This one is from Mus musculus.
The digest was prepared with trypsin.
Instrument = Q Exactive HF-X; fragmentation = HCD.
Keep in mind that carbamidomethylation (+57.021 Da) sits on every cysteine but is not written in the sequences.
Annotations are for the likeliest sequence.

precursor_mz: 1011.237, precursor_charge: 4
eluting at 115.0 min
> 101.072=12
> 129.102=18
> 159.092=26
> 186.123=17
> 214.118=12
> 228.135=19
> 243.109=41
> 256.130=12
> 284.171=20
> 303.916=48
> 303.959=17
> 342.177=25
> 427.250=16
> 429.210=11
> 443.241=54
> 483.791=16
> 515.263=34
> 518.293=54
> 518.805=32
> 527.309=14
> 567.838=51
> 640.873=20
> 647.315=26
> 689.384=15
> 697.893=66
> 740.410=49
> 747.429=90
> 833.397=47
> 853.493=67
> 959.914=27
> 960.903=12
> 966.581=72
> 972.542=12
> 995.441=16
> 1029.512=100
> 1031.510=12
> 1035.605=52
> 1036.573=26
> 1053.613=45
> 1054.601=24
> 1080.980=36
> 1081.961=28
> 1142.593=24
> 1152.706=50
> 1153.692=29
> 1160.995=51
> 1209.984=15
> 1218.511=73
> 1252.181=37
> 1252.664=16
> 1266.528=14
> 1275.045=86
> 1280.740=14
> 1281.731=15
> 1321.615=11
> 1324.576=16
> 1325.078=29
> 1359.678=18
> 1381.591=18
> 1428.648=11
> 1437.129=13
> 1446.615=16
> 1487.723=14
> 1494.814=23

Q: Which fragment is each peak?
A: imm. Q (101.072); y1-H2O (129.102); imm. W (159.092); b2 (186.123); internal NV (214.118); internal VQ (228.135); internal QN (243.109); y2 (284.171); internal VQN (342.177); b8^2 (427.250); internal SVQN (429.210); b4 (443.241); b9^2 (483.791); y8^2 (515.263); b10^2 (527.309); b11-H2O^2 (567.838); b12^2 (640.873); y5 (647.315); b13-NH3^2 (689.384); b13^2 (697.893); b7 (740.410); b14^2 (747.429); y6 (833.397); b8 (853.493); y17^2 (959.914); b9 (966.581); y18^2 (995.441); y8 (1029.512); b10-H2O (1035.605); b10-NH3 (1036.573); b10 (1053.613); y20^2 (1080.980); y9 (1142.593); y21^2 (1160.995); y22-NH3^2 (1209.984); y22^2 (1218.511); y23-NH3^2 (1266.528); y23^2 (1275.045); b12 (1280.740); y24^2 (1324.576); y24^2 M+1 (1325.078); y25^2 (1381.591); y26-NH3^2 (1437.129)

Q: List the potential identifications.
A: {"KGAWPSILLSVQNVIDCGNAGSCEGGNDLPVWEYAHK": "confident"}